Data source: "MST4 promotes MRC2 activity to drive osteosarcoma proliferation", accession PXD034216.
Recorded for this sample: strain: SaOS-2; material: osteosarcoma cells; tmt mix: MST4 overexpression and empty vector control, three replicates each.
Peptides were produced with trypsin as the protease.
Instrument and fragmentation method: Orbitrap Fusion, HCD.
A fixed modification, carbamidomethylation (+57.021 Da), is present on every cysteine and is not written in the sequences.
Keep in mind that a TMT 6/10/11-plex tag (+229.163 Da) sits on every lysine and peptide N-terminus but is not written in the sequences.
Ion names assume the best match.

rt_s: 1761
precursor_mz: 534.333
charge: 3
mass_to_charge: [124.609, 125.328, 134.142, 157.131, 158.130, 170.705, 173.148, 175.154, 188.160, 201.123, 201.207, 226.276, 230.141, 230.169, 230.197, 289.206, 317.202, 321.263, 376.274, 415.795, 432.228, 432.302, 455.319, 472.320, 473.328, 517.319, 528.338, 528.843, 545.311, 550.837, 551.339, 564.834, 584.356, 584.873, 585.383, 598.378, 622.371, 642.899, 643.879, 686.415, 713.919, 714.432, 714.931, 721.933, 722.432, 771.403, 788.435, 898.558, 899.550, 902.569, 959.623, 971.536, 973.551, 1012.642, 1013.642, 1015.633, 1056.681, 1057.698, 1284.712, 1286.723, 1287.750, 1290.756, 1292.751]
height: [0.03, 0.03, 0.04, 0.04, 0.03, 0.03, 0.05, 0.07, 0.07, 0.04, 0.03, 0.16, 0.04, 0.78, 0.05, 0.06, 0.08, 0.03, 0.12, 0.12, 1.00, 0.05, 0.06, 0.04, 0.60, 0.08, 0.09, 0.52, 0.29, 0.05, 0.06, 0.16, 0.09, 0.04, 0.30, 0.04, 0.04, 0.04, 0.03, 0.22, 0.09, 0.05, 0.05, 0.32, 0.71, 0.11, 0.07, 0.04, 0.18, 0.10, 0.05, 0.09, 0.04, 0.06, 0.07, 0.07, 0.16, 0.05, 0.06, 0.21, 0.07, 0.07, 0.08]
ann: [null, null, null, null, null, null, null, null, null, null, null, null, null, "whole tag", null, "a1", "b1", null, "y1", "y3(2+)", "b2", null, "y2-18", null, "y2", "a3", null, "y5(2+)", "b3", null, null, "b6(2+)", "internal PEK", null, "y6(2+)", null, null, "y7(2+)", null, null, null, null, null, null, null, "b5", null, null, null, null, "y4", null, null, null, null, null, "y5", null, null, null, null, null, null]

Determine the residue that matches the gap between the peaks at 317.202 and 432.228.
Delta = 115.026; match: aspartate (D) (residue mass 115.027).

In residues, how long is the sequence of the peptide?
Residues: 8.

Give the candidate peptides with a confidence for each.
SDIPEKPK, 99%

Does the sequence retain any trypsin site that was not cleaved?
No site was missed.

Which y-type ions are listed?
y1, y2, y3, y4, y5, y6 and y7.

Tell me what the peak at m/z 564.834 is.
The peak at m/z 564.834 is the ion b6(2+), which here means the first 6 residues (SDIPEK), charge 2+.

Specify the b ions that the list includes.
b1, b2, b3, b5 and b6.